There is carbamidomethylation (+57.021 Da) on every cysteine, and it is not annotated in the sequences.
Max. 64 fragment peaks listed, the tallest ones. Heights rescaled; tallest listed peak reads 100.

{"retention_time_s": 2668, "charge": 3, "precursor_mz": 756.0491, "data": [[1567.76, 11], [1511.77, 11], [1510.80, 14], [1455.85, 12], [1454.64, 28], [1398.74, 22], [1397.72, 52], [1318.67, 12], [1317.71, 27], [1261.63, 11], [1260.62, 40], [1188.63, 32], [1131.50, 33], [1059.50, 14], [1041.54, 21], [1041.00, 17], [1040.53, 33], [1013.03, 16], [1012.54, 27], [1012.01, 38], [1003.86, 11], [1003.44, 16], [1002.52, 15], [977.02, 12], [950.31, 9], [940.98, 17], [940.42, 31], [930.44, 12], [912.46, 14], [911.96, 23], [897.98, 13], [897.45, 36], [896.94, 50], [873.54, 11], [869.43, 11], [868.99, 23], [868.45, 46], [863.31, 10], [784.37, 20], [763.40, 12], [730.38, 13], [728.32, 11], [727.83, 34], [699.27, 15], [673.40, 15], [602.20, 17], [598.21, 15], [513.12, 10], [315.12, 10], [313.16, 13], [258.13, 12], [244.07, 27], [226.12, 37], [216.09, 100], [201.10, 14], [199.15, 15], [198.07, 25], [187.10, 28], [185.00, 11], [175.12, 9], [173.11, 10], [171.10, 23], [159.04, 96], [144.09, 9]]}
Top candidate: unknown
Neutral mass: 2265.125 Da

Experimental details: The protein sample was treated with trypsin for digestion. Ions fragmented via HCD. Fragment tolerance: 0.5 m/z.